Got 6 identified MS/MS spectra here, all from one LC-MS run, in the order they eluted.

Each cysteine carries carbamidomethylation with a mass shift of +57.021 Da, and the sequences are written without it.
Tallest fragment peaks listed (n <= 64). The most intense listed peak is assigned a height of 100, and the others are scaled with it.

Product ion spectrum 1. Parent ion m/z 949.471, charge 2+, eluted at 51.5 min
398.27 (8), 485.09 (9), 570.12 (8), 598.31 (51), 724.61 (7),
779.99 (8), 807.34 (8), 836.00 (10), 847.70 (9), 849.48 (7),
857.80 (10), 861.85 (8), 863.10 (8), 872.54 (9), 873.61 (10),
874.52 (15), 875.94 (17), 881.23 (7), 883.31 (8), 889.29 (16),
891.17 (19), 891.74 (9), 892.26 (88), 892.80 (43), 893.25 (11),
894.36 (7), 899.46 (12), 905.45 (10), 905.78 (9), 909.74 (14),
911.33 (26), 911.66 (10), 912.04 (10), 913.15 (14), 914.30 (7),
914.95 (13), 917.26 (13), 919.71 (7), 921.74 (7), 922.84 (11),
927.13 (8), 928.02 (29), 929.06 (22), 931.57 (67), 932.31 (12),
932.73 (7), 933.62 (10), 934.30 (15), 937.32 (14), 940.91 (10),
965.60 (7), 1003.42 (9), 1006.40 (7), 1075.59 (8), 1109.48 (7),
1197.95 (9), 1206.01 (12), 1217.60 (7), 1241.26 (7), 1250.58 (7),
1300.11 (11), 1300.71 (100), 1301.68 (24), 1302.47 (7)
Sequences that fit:
1. AEFHLPSITAEEATPER	0.90
Calculated monoisotopic mass: 1896.9218 Da
Share of listed intensity explained: 20%
Backbone bonds with an ion: 4 of 16
Observed mass: 1896.927 Da
Peak identities:
398.27 (8) [none], 485.09 (9) [b4], 570.12 (8) [none], 598.31 (51) [b5], 724.61 (7) [none],
779.99 (8) [none], 807.34 (8) [none], 836.00 (10) [none], 847.70 (9) [none], 849.48 (7) [y15²⁺],
857.80 (10) [none], 861.85 (8) [none], 863.10 (8) [none], 872.54 (9) [none], 873.61 (10) [none],
874.52 (15) [none], 875.94 (17) [none], 881.23 (7) [none], 883.31 (8) [none], 889.29 (16) [none],
891.17 (19) [none], 891.74 (9) [none], 892.26 (88) [none], 892.80 (43) [none], 893.25 (11) [none],
894.36 (7) [none], 899.46 (12) [none], 905.45 (10) [none], 905.78 (9) [none], 909.74 (14) [none],
911.33 (26) [none], 911.66 (10) [none], 912.04 (10) [none], 913.15 (14) [none], 914.30 (7) [none],
914.95 (13) [none], 917.26 (13) [none], 919.71 (7) [none], 921.74 (7) [none], 922.84 (11) [none],
927.13 (8) [none], 928.02 (29) [none], 929.06 (22) [none], 931.57 (67) [none], 932.31 (12) [none],
932.73 (7) [none], 933.62 (10) [none], 934.30 (15) [none], 937.32 (14) [none], 940.91 (10) [none],
965.60 (7) [none], 1003.42 (9) [y9], 1006.40 (7) [none], 1075.59 (8) [none], 1109.48 (7) [none],
1197.95 (9) [none], 1206.01 (12) [none], 1217.60 (7) [none], 1241.26 (7) [none], 1250.58 (7) [none],
1300.11 (11) [none], 1300.71 (100) [y12], 1301.68 (24) [y12 isotope], 1302.47 (7) [none]

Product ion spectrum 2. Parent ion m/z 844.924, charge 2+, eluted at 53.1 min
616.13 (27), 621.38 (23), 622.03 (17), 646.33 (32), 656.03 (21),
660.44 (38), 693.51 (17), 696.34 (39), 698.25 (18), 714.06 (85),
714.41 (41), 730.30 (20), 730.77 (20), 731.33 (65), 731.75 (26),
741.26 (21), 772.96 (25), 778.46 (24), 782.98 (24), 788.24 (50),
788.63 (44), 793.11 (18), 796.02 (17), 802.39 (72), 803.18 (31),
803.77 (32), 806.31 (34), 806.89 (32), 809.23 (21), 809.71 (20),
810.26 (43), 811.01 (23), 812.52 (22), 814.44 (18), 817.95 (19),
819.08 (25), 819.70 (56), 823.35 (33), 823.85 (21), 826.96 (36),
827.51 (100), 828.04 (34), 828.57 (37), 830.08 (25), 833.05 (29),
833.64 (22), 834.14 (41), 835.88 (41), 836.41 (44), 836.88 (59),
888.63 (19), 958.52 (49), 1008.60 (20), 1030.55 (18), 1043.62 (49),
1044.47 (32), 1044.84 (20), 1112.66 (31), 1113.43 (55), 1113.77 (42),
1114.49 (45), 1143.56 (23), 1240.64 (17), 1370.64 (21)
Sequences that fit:
1. FDFHVQLAAPATSER	0.90
Calculated monoisotopic mass: 1687.8318 Da
Share of listed intensity explained: 23%
Backbone bonds with an ion: 6 of 14
Observed mass: 1687.833 Da
Peak identities:
616.13 (27) [none], 621.38 (23) [none], 622.03 (17) [none], 646.33 (32) [b5], 656.03 (21) [none],
660.44 (38) [y6], 693.51 (17) [b13²⁺], 696.34 (39) [none], 698.25 (18) [none], 714.06 (85) [y13²⁺],
714.41 (41) [none], 730.30 (20) [none], 730.77 (20) [none], 731.33 (65) [y7], 731.75 (26) [none],
741.26 (21) [none], 772.96 (25) [none], 778.46 (24) [none], 782.98 (24) [none], 788.24 (50) [none],
788.63 (44) [none], 793.11 (18) [none], 796.02 (17) [none], 802.39 (72) [y8], 803.18 (31) [none],
803.77 (32) [none], 806.31 (34) [none], 806.89 (32) [none], 809.23 (21) [none], 809.71 (20) [none],
810.26 (43) [none], 811.01 (23) [none], 812.52 (22) [none], 814.44 (18) [none], 817.95 (19) [none],
819.08 (25) [none], 819.70 (56) [none], 823.35 (33) [none], 823.85 (21) [none], 826.96 (36) [none],
827.51 (100) [none], 828.04 (34) [none], 828.57 (37) [none], 830.08 (25) [none], 833.05 (29) [none],
833.64 (22) [none], 834.14 (41) [none], 835.88 (41) [parent-H2O²⁺], 836.41 (44) [none], 836.88 (59) [none],
888.63 (19) [none], 958.52 (49) [b8], 1008.60 (20) [none], 1030.55 (18) [none], 1043.62 (49) [y10],
1044.47 (32) [y10 isotope], 1044.84 (20) [none], 1112.66 (31) [none], 1113.43 (55) [none], 1113.77 (42) [none],
1114.49 (45) [none], 1143.56 (23) [none], 1240.64 (17) [none], 1370.64 (21) [none]

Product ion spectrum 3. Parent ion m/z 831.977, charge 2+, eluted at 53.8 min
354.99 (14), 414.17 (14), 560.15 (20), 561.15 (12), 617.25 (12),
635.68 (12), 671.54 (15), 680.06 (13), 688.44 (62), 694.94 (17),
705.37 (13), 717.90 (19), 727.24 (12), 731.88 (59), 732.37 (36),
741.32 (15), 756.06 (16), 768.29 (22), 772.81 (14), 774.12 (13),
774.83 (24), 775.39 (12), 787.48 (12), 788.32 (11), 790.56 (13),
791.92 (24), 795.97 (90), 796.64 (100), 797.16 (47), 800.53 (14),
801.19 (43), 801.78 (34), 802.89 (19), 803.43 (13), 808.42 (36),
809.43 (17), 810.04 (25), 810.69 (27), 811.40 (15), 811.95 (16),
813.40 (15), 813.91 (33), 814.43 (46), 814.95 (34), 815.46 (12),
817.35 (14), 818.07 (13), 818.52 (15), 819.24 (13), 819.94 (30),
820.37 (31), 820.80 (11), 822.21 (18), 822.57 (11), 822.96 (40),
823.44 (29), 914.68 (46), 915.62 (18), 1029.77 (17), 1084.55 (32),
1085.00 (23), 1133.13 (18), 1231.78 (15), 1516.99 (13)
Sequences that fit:
1. SISSGFGILLKEQGVK	0.99
Calculated monoisotopic mass: 1661.9352 Da
Share of listed intensity explained: 24%
Backbone bonds with an ion: 8 of 15
Protein match: Mitochondrial phosphate carrier protein 3, mitochondrial (MPT3, Q9FMU6)
Taxon: Arabidopsis thaliana
Observed mass: 1661.939 Da
Peak identities:
354.99 (14) [none], 414.17 (14) [b5-H2O], 560.15 (20) [y5], 561.15 (12) [none], 617.25 (12) [none],
635.68 (12) [none], 671.54 (15) [none], 680.06 (13) [none], 688.44 (62) [y6], 694.94 (17) [none],
705.37 (13) [none], 717.90 (19) [none], 727.24 (12) [none], 731.88 (59) [y14²⁺], 732.37 (36) [none],
741.32 (15) [none], 756.06 (16) [none], 768.29 (22) [none], 772.81 (14) [none], 774.12 (13) [none],
774.83 (24) [none], 775.39 (12) [none], 787.48 (12) [none], 788.32 (11) [none], 790.56 (13) [none],
791.92 (24) [none], 795.97 (90) [none], 796.64 (100) [none], 797.16 (47) [none], 800.53 (14) [none],
801.19 (43) [none], 801.78 (34) [y7], 802.89 (19) [y7 isotope], 803.43 (13) [none], 808.42 (36) [none],
809.43 (17) [none], 810.04 (25) [none], 810.69 (27) [none], 811.40 (15) [none], 811.95 (16) [none],
813.40 (15) [none], 813.91 (33) [none], 814.43 (46) [none], 814.95 (34) [none], 815.46 (12) [none],
817.35 (14) [none], 818.07 (13) [none], 818.52 (15) [none], 819.24 (13) [none], 819.94 (30) [none],
820.37 (31) [none], 820.80 (11) [none], 822.21 (18) [none], 822.57 (11) [none], 822.96 (40) [parent-H2O²⁺],
823.44 (29) [none], 914.68 (46) [y8], 915.62 (18) [y8 isotope], 1029.77 (17) [none], 1084.55 (32) [y10],
1085.00 (23) [none], 1133.13 (18) [none], 1231.78 (15) [y11], 1516.99 (13) [b15]

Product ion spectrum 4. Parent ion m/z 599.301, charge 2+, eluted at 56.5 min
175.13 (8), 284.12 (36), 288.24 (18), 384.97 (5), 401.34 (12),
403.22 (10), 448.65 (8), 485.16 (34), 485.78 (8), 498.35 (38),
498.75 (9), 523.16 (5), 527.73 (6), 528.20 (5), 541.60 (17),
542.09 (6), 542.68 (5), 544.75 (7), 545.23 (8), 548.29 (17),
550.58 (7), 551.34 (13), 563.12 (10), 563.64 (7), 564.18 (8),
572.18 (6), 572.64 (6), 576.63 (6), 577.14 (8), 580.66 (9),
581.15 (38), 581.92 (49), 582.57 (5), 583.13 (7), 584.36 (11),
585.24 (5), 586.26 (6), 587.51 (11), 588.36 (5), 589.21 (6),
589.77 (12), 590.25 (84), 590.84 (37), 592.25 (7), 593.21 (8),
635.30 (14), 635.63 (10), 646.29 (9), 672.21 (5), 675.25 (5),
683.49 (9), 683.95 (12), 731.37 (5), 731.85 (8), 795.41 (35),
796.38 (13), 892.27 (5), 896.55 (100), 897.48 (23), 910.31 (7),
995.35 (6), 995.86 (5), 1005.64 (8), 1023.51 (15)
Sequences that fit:
1. DSVTCSFLLR	0.99
Calculated monoisotopic mass: 1196.5860 Da
Share of listed intensity explained: 48%
Backbone bonds with an ion: 8 of 9
Observed mass: 1196.587 Da
Peak identities:
175.13 (8) [none], 284.12 (36) [b3-H2O], 288.24 (18) [y2], 384.97 (5) [none], 401.34 (12) [y3],
403.22 (10) [b4], 448.65 (8) [none], 485.16 (34) [none], 485.78 (8) [none], 498.35 (38) [y8²⁺],
498.75 (9) [none], 523.16 (5) [none], 527.73 (6) [none], 528.20 (5) [none], 541.60 (17) [none],
542.09 (6) [none], 542.68 (5) [none], 544.75 (7) [none], 545.23 (8) [b5-H2O], 548.29 (17) [y4],
550.58 (7) [none], 551.34 (13) [none], 563.12 (10) [b5], 563.64 (7) [none], 564.18 (8) [none],
572.18 (6) [none], 572.64 (6) [none], 576.63 (6) [none], 577.14 (8) [none], 580.66 (9) [none],
581.15 (38) [none], 581.92 (49) [none], 582.57 (5) [none], 583.13 (7) [none], 584.36 (11) [none],
585.24 (5) [none], 586.26 (6) [none], 587.51 (11) [none], 588.36 (5) [none], 589.21 (6) [none],
589.77 (12) [none], 590.25 (84) [parent-H2O²⁺], 590.84 (37) [none], 592.25 (7) [none], 593.21 (8) [none],
635.30 (14) [y5], 635.63 (10) [none], 646.29 (9) [none], 672.21 (5) [none], 675.25 (5) [none],
683.49 (9) [none], 683.95 (12) [none], 731.37 (5) [none], 731.85 (8) [none], 795.41 (35) [y6],
796.38 (13) [y6 isotope], 892.27 (5) [none], 896.55 (100) [y7], 897.48 (23) [y7 isotope], 910.31 (7) [b8],
995.35 (6) [none], 995.86 (5) [none], 1005.64 (8) [b9-H2O], 1023.51 (15) [b9]

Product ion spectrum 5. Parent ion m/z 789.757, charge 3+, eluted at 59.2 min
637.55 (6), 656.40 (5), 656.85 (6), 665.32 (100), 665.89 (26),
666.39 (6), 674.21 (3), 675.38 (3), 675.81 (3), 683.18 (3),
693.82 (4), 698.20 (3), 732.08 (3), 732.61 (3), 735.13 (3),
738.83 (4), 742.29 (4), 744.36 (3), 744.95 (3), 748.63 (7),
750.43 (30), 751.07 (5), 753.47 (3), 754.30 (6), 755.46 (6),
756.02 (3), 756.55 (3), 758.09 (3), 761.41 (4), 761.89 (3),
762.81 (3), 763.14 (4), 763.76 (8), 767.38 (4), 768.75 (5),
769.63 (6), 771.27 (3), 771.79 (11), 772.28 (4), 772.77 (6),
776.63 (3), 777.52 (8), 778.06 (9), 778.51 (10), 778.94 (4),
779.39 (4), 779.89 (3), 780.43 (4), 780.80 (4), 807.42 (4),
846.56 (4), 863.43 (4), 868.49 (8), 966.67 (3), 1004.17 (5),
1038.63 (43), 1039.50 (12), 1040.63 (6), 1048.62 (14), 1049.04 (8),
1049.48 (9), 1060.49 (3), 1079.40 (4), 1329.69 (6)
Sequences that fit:
1. TAVPEGSLIGIPGSNQGSNNLTLK	0.90
Calculated monoisotopic mass: 2366.2442 Da
Share of listed intensity explained: 44%
Backbone bonds with an ion: 5 of 23
Observed mass: 2366.249 Da
Peak identities:
637.55 (6) [none], 656.40 (5) [none], 656.85 (6) [none], 665.32 (100) [y13²⁺], 665.89 (26) [none],
666.39 (6) [none], 674.21 (3) [none], 675.38 (3) [none], 675.81 (3) [none], 683.18 (3) [none],
693.82 (4) [none], 698.20 (3) [none], 732.08 (3) [none], 732.61 (3) [none], 735.13 (3) [none],
738.83 (4) [none], 742.29 (4) [none], 744.36 (3) [none], 744.95 (3) [none], 748.63 (7) [none],
750.43 (30) [y15²⁺], 751.07 (5) [none], 753.47 (3) [none], 754.30 (6) [none], 755.46 (6) [b8],
756.02 (3) [none], 756.55 (3) [none], 758.09 (3) [none], 761.41 (4) [none], 761.89 (3) [none],
762.81 (3) [none], 763.14 (4) [none], 763.76 (8) [none], 767.38 (4) [none], 768.75 (5) [none],
769.63 (6) [none], 771.27 (3) [none], 771.79 (11) [none], 772.28 (4) [none], 772.77 (6) [none],
776.63 (3) [none], 777.52 (8) [none], 778.06 (9) [none], 778.51 (10) [none], 778.94 (4) [none],
779.39 (4) [none], 779.89 (3) [none], 780.43 (4) [none], 780.80 (4) [none], 807.42 (4) [none],
846.56 (4) [y8], 863.43 (4) [none], 868.49 (8) [b9], 966.67 (3) [none], 1004.17 (5) [none],
1038.63 (43) [b11], 1039.50 (12) [b11 isotope], 1040.63 (6) [none], 1048.62 (14) [y21²⁺], 1049.04 (8) [none],
1049.48 (9) [none], 1060.49 (3) [none], 1079.40 (4) [none], 1329.69 (6) [y13]

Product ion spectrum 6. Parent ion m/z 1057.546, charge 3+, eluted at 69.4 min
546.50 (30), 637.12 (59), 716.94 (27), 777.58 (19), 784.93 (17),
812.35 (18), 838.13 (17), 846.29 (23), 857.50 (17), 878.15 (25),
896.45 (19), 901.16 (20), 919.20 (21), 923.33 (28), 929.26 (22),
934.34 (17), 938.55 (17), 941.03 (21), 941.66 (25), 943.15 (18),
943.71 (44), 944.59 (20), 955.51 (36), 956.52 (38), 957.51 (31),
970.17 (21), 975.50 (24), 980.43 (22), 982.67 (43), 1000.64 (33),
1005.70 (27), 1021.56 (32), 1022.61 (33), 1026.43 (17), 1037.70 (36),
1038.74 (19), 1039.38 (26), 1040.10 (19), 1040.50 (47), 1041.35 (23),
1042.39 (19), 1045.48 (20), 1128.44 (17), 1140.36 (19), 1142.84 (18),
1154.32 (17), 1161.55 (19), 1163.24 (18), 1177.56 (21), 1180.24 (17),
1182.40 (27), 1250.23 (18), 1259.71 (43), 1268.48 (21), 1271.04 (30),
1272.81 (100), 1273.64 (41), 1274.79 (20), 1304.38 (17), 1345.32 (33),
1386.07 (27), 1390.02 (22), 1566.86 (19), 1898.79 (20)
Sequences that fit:
1. GLNVVGNPGFSSNANGVGGSIPGILSTSAGLSNR	0.90
Calculated monoisotopic mass: 3169.6116 Da
Share of listed intensity explained: 29%
Backbone bonds with an ion: 8 of 33
Observed mass: 3169.616 Da
Peak identities:
546.50 (30) [y5], 637.12 (59) [y13²⁺], 716.94 (27) [none], 777.58 (19) [none], 784.93 (17) [none],
812.35 (18) [none], 838.13 (17) [none], 846.29 (23) [none], 857.50 (17) [none], 878.15 (25) [none],
896.45 (19) [none], 901.16 (20) [none], 919.20 (21) [none], 923.33 (28) [none], 929.26 (22) [y20²⁺],
934.34 (17) [none], 938.55 (17) [b10-NH3], 941.03 (21) [none], 941.66 (25) [none], 943.15 (18) [none],
943.71 (44) [none], 944.59 (20) [none], 955.51 (36) [b10], 956.52 (38) [none], 957.51 (31) [none],
970.17 (21) [none], 975.50 (24) [none], 980.43 (22) [none], 982.67 (43) [none], 1000.64 (33) [none],
1005.70 (27) [y10], 1021.56 (32) [y22²⁺], 1022.61 (33) [none], 1026.43 (17) [none], 1037.70 (36) [none],
1038.74 (19) [none], 1039.38 (26) [none], 1040.10 (19) [none], 1040.50 (47) [none], 1041.35 (23) [none],
1042.39 (19) [none], 1045.48 (20) [none], 1128.44 (17) [none], 1140.36 (19) [b25²⁺], 1142.84 (18) [none],
1154.32 (17) [none], 1161.55 (19) [none], 1163.24 (18) [none], 1177.56 (21) [none], 1180.24 (17) [none],
1182.40 (27) [y25²⁺], 1250.23 (18) [y27-H2O²⁺], 1259.71 (43) [none], 1268.48 (21) [none], 1271.04 (30) [none],
1272.81 (100) [y13], 1273.64 (41) [y13 isotope], 1274.79 (20) [none], 1304.38 (17) [b29-H2O²⁺], 1345.32 (33) [none],
1386.07 (27) [y14 or y30-NH3²⁺], 1390.02 (22) [none], 1566.86 (19) [b17-H2O], 1898.79 (20) [none]

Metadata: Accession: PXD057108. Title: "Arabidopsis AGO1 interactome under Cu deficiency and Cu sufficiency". This sample is of Arabidopsis thaliana origin. The sample: strain: Col-0; material: seedlings; time: 12 days growth; extract: Strep-Tactin affinity purification of TST-AGO1 complexes. Digested with trypsin. Fragment spectra were generated by CID and measured on Orbitrap Fusion. The fragment scans are low resolution (about ±0.5 m/z).